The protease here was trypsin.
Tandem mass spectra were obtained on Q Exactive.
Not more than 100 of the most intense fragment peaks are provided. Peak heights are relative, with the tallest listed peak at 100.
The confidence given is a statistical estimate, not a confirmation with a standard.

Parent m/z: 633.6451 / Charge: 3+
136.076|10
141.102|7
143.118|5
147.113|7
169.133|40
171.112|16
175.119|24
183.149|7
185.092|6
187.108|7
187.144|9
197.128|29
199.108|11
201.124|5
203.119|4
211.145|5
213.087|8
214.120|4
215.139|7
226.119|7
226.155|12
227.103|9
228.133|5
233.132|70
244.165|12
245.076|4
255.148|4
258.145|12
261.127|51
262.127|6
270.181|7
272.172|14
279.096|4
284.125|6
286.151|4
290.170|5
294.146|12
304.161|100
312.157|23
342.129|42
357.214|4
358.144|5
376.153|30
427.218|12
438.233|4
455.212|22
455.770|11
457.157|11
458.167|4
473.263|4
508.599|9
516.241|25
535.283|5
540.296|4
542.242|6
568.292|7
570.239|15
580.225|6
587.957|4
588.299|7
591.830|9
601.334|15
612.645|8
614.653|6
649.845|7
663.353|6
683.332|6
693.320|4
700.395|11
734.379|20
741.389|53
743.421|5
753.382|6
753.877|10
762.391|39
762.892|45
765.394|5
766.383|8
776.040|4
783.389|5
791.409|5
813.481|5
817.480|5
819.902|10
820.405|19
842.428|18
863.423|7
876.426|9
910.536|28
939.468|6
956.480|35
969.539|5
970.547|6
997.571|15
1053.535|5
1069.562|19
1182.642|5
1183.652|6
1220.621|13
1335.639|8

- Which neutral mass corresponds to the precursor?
  Mass (neutral) 1897.913 Da, computed as (m/z − 1.00728) × 3.

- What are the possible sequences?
  M[+15.9949]LDPEDLINTPKPDER
Estimated probability: 99%
Runners-up: none close

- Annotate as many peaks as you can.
  171.11: int. TP-28, 175.12: y1, 185.09: int. DP-28, 197.13: b2-64, 199.11: int. TP, 213.09: int. DP, 226.16: int. PK, 227.10: int. PE, 228.13: int. IN, 233.13: a2, 245.08: int. ED, 261.13: b2, 286.15: y2-18, 304.16: y2, 312.16: b3-64, 342.13: int. DPE, 358.14: b3-18, 376.15: b3, 438.23: int. PKPD, 455.21: int. LDPE, 457.16: int. DPED, 508.60: y13^3, 516.24: y4, 535.28: y9^2, 591.83: y10^2, 741.39: y6, 753.38: y13-18^2, 753.88: y13-17^2, 762.39: y13^2, 762.89: y13^2+i, 819.90: y14^2, 820.41: y14^2+i, 956.48: y8, 1069.56: y9, 1182.64: y10, 1183.65: y10+i